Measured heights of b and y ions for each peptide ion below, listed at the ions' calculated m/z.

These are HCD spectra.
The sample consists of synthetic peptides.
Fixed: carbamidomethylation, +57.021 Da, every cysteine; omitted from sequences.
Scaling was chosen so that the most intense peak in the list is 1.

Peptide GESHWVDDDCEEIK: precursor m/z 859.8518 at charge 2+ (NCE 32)
147.113 [0.66] <y(1)>
187.071 [0.13] <b(2)>
260.197 [0.56] <y(2)>
389.239 [0.15] <y(3)>
411.162 [1.00] <b(4)>
518.282 [0.10] <y(4)>
597.242 [0.76] <b(5)>
678.313 [0.42] <y(5)>
696.310 [0.36] <b(6)>
723.304 [0.22] <y(11)²⁺>
766.820 [0.17] <y(12)²⁺>
793.340 [0.22] <y(6)>
811.337 [0.16] <b(7)>
908.367 [0.26] <y(7)>
926.364 [0.15] <b(8)>
1023.394 [0.63] <y(8)>
1041.391 [0.24] <b(9)>
1122.462 [0.77] <y(9)>
1201.422 [0.11] <b(10)>
1308.541 [0.73] <y(10)>
1330.464 [0.11] <b(11)>
1459.507 [0.24] <b(12)>

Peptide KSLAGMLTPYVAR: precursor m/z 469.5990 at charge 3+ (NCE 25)
175.119 [0.03] <y(1)>
246.156 [0.02] <y(2)>
294.662 [0.01] <b(6)²⁺>
303.174 [0.84] <y(5)²⁺>
345.224 [0.08] <y(3)>
351.204 [0.05] <b(7)²⁺>
353.698 [0.12] <y(6)²⁺>
400.255 [0.01] <b(4)>
401.728 [0.27] <b(8)²⁺>
450.255 [0.02] <b(9)²⁺>
457.277 [0.04] <b(5)>
508.288 [0.11] <y(4)>
588.317 [0.28] <b(6)>
605.341 [1.00] <y(5)>
701.401 [0.40] <b(7)>
706.388 [0.10] <y(6)>
802.449 [0.22] <b(8)>
819.472 [0.01] <y(7)>

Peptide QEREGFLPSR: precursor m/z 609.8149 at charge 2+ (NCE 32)
175.119 [1.00] <y(1)>
359.204 [0.89] <y(3)>
414.210 [0.15] <b(3)>
472.288 [0.10] <y(4)>
481.264 [0.79] <y(8)²⁺>
543.252 [0.11] <b(4)>
545.786 [0.09] <y(9)²⁺>
676.378 [0.50] <y(6)>
747.342 [0.15] <b(6)>
805.420 [0.43] <y(7)>
860.426 [0.99] <b(7)>
1044.511 [0.36] <b(9)>

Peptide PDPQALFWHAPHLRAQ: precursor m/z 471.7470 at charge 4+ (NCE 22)
147.076 [0.01] <y(1)>
213.087 [0.20] <b(2)>
310.140 [0.01] <b(3)>
310.507 [0.01] <y(8)³⁺>
312.682 [0.01] <y(5)²⁺>
361.209 [0.04] <y(6)²⁺>
372.533 [0.04] <y(9)³⁺>
374.215 [0.02] <y(3)>
396.727 [0.03] <y(7)²⁺>
421.556 [0.12] <y(10)³⁺>
438.198 [0.10] <b(4)>
459.251 [0.05] <y(11)³⁺>
465.257 [0.27] <y(8)²⁺>
466.563 [0.02] <b(12)³⁺>
482.930 [0.02] <y(12)³⁺>
487.299 [0.05] <y(4)>
509.235 [0.44] <b(5)>
525.616 [0.01] <y(13)³⁺>
546.767 [0.01] <b(9)²⁺>
556.292 [0.01] <b(14)³⁺>
557.967 [0.68] <y(14)³⁺>
558.297 [1.00] <y(9)²⁺>
579.971 [0.01] <b(15)³⁺>
582.285 [0.01] <b(10)²⁺>
596.309 [0.10] <y(15)³⁺>
622.320 [0.14] <b(6)>
624.358 [0.01] <y(5)>
631.831 [0.61] <y(10)²⁺>
688.373 [0.12] <y(11)²⁺>
699.341 [0.01] <b(12)²⁺>
721.410 [0.22] <y(6)>
723.891 [0.13] <y(12)²⁺>
769.388 [0.03] <b(7)>
787.921 [0.03] <y(13)²⁺>
792.448 [0.09] <y(7)>
929.506 [0.02] <y(8)>

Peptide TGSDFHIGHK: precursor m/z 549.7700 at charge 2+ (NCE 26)
147.113 [0.42] <y(1)>
159.076 [0.44] <b(2)>
246.108 [0.15] <b(3)>
284.172 [0.15] <y(2)>
341.193 [0.67] <y(3)>
361.135 [0.39] <b(4)>
369.706 [0.12] <y(6)²⁺>
427.219 [0.16] <y(7)²⁺>
454.277 [0.44] <y(4)>
470.735 [1.00] <y(8)²⁺>
476.717 [0.21] <b(9)²⁺>
499.246 [0.88] <y(9)²⁺>
508.204 [0.09] <b(5)>
591.336 [0.54] <y(5)>
645.263 [0.38] <b(6)>
738.405 [0.52] <y(6)>
758.347 [0.49] <b(7)>
815.368 [0.16] <b(8)>
853.432 [0.33] <y(7)>
940.464 [0.46] <y(8)>
952.427 [0.47] <b(9)>
997.485 [0.17] <y(9)>

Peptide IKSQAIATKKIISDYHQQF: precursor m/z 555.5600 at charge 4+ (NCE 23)
166.086 [0.56] <y(1)>
242.186 [0.19] <b(2)>
264.661 [0.04] <b(5)²⁺>
294.145 [0.13] <y(2)>
321.203 [0.04] <b(6)²⁺>
422.203 [0.07] <y(3)>
432.618 [0.02] <b(12)³⁺>
462.696 [0.03] <y(7)²⁺>
471.293 [0.07] <b(9)²⁺>
503.268 [0.03] <y(12)³⁺>
526.947 [0.06] <y(13)³⁺>
528.314 [0.16] <b(5)>
535.340 [0.02] <b(10)²⁺>
554.326 [0.02] <b(15)³⁺>
559.262 [0.02] <y(4)>
564.642 [0.04] <y(14)³⁺>
588.321 [0.02] <y(15)³⁺>
591.882 [0.05] <b(11)²⁺>
600.012 [0.22] <b(16)³⁺>
631.007 [0.02] <y(16)³⁺>
641.398 [0.04] <b(6)>
642.698 [0.28] <b(17)³⁺>
660.018 [1.00] <y(17)³⁺>
685.385 [0.82] <b(18)³⁺>
702.716 [0.28] <y(18)³⁺>
703.875 [0.03] <y(11)²⁺>
722.326 [0.09] <y(5)>
754.399 [0.06] <y(12)²⁺>
789.917 [0.22] <y(13)²⁺>
830.985 [0.02] <b(15)²⁺>
837.353 [0.03] <y(6)>
881.978 [0.03] <y(15)²⁺>
924.385 [0.09] <y(7)>

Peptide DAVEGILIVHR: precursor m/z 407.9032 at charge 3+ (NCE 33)
175.119 [0.83] <y(1)>
187.071 [0.61] <b(2)>
286.140 [0.31] <b(3)>
312.178 [0.32] <y(2)>
319.211 [0.13] <y(5)²⁺>
411.246 [1.00] <y(3)>
524.330 [0.94] <y(4)>
637.414 [0.94] <y(5)>
750.498 [0.09] <y(6)>
807.520 [0.46] <y(7)>
936.562 [0.15] <y(8)>

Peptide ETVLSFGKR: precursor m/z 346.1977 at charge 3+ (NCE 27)
175.119 [0.11] <y(1)>
180.621 [0.01] <y(3)²⁺>
231.098 [0.02] <b(2)>
254.156 [0.22] <y(4)²⁺>
297.672 [0.82] <y(5)²⁺>
303.214 [0.02] <y(2)>
354.214 [0.99] <y(6)²⁺>
360.235 [0.50] <y(3)>
403.748 [0.22] <y(7)²⁺>
454.272 [0.03] <y(8)²⁺>
507.304 [0.44] <y(4)>
594.336 [1.00] <y(5)>
707.420 [0.21] <y(6)>
806.488 [0.01] <y(7)>

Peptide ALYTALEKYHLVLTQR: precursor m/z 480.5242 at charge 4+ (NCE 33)
175.119 [0.45] <y(1)>
185.128 [0.54] <b(2)>
404.225 [0.30] <y(3)>
517.309 [0.74] <y(4)>
520.277 [0.18] <b(5)>
524.635 [0.18] <y(13)³⁺>
578.989 [0.26] <y(14)³⁺>
579.343 [0.52] <y(9)²⁺>
616.378 [0.71] <y(5)>
643.864 [0.23] <y(10)²⁺>
700.406 [0.42] <y(11)²⁺>
729.462 [0.32] <y(6)>
735.925 [1.00] <y(12)²⁺>
786.449 [0.80] <y(13)²⁺>
866.521 [0.36] <y(7)>
1029.584 [0.23] <y(8)>

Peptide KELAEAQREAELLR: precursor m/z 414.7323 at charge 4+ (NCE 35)
175.119 [1.00] <y(1)>
201.147 [0.04] <y(3)²⁺>
258.145 [0.19] <b(2)>
288.203 [0.74] <y(2)>
371.229 [0.36] <b(3)>
401.287 [0.45] <y(3)>
442.266 [0.31] <b(4)>
443.759 [0.14] <y(7)²⁺>
507.788 [0.34] <y(8)²⁺>
528.278 [0.05] <b(9)²⁺>
530.330 [0.15] <y(4)>
543.307 [0.78] <y(9)²⁺>
563.796 [0.06] <b(10)²⁺>
571.309 [0.22] <b(5)>
601.367 [0.10] <y(5)>
607.828 [0.15] <y(10)²⁺>
628.318 [0.05] <b(11)²⁺>
642.346 [0.03] <b(6)>
643.347 [0.04] <y(11)²⁺>
730.409 [0.13] <y(6)>

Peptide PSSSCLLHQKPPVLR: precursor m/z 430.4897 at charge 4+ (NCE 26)
175.119 [0.10] <y(1)>
185.092 [0.18] <b(2)>
242.666 [0.08] <y(4)²⁺>
272.124 [0.02] <b(3)>
288.203 [0.16] <y(2)>
291.192 [0.86] <y(5)²⁺>
325.535 [0.17] <y(8)³⁺>
355.240 [0.05] <y(6)²⁺>
359.156 [0.03] <b(4)>
363.229 [0.05] <y(9)³⁺>
380.194 [0.03] <b(10)³⁺>
387.271 [0.14] <y(3)>
400.924 [0.01] <y(10)³⁺>
412.545 [0.35] <b(11)³⁺>
419.269 [0.07] <y(7)²⁺>
441.711 [0.07] <b(8)²⁺>
444.896 [0.08] <b(12)³⁺>
454.268 [0.08] <y(11)³⁺>
477.919 [0.03] <b(13)³⁺>
483.278 [0.24] <y(12)³⁺>
484.324 [0.85] <y(4)>
487.798 [0.86] <y(8)²⁺>
505.740 [0.08] <b(9)²⁺>
512.289 [0.60] <y(13)³⁺>
519.187 [0.23] <b(5)>
541.300 [1.00] <y(14)³⁺>
544.340 [0.37] <y(9)²⁺>
569.787 [0.38] <b(10)²⁺>
581.377 [0.73] <y(5)>
600.882 [0.20] <y(10)²⁺>
618.314 [0.04] <b(11)²⁺>
632.271 [0.16] <b(6)>
680.898 [0.31] <y(11)²⁺>
709.472 [0.11] <y(6)>
724.414 [0.61] <y(12)²⁺>
745.355 [0.05] <b(7)>
767.930 [0.12] <y(13)²⁺>
837.531 [0.08] <y(7)>
882.414 [0.03] <b(8)>
974.589 [0.02] <y(8)>
1010.472 [0.01] <b(9)>